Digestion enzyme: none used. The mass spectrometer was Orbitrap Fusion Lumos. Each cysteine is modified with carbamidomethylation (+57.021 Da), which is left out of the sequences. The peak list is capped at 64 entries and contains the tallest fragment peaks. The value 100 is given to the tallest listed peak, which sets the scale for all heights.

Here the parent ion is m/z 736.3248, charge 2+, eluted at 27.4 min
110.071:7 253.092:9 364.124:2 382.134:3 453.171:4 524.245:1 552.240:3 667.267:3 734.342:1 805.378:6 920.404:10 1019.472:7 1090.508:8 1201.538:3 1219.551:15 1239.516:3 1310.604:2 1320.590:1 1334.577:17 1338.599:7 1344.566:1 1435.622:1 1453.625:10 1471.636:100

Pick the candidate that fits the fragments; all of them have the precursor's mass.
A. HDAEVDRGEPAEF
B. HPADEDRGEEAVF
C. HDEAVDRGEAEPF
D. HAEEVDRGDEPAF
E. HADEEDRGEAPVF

HDEAVDRGEAEPF, candidate C. Matching the b and y ions to the spectrum gives 9 for A, 1 for B, 11 for C, 1 for D and 3 for E.

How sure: 0.99
Peaks accounted for: 1471.636: prec, 1334.577: y12, 1219.551: y11, 920.404: y8, 253.092: b2, 1090.508: y10, 1019.472: y9, 110.071: immonium H, 805.378: y7, 453.171: b4, 382.134: b3, 667.267: b6, 552.240: b5, 1201.538: y11-H2O, 364.124: b3-H2O, 524.245: a5